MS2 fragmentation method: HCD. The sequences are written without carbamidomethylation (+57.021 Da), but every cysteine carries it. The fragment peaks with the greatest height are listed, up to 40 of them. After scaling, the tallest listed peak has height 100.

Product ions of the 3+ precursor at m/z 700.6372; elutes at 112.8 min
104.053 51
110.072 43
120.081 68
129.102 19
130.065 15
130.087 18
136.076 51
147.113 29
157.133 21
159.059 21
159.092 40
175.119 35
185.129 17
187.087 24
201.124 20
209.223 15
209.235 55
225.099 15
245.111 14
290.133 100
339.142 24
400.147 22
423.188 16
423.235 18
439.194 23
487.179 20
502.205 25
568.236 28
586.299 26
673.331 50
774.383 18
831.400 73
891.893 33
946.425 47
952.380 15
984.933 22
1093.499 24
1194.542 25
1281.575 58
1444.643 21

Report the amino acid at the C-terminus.
Arginine, R.

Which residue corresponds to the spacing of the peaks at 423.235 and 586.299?
Observed 163.064, residue mass 163.063, matched to tyrosine (Y).

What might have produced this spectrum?
* MWGGSHYSTFDGTSYTFR: 0.99

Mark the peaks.
104.053 [imm(M)] | 110.072 [imm(H)] | 120.081 [imm(F)] | 136.076 [imm(Y)] | 159.092 [imm(W)] | 175.119 [y1] | 225.099 [internal SH] | 290.133 [a2] | 339.142 [internal GGSH] | 423.235 [y3] | 586.299 [y4] | 673.331 [y5] | 774.383 [y6] | 831.400 [y7] | 891.893 [y16^2] | 946.425 [y8] | 984.933 [y17^2] | 1093.499 [y9] | 1194.542 [y10] | 1281.575 [y11] | 1444.643 [y12]